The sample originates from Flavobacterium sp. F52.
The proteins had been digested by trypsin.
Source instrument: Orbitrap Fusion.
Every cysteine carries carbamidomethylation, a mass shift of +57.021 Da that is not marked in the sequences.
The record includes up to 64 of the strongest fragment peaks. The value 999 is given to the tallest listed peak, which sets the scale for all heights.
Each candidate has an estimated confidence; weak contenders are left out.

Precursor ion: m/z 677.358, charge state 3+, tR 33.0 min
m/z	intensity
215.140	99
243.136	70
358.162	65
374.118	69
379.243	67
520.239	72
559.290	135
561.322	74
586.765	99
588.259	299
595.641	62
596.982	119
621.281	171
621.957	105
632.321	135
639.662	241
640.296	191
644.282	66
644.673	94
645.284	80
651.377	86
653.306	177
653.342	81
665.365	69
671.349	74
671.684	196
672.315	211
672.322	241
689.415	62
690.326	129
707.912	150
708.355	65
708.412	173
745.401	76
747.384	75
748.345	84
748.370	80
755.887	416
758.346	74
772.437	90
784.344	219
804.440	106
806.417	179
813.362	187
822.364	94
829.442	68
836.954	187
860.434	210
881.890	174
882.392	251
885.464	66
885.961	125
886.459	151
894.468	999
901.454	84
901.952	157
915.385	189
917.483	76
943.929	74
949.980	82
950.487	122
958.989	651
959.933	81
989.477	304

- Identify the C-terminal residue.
  K, lysine.

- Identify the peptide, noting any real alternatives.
  IEDEEIQKQIDKLEATK [near certain, 99%]

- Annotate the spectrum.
  y5	561.322
y6	689.415
y7	804.440
y11(2+)	651.377
y12(2+)	707.912
y13(2+)	772.437
y14(2+)	836.954
y15(2+)	894.468
y16(2+)	958.989
y16(3+)	639.662
b2	243.136
b3	358.162
y15-18(2+)	885.464
y15-17(2+)	885.961
y16-18(2+)	949.980
a2	215.140
parent-18(3+)	671.349
parent-17(3+)	671.684
internal-EDE	374.118
y12(2+) isotope	708.412
y15-17(2+) isotope	886.459
y16-18(2+) isotope	950.487
Likely interfering peptide: LGVHMDMMKEDLNEIEK, charge 3, m/z 677.99; its peaks: y5 632.321, b6 653.306, y6 745.401, b7 784.344, y7 860.434, b8 915.385, y8 989.477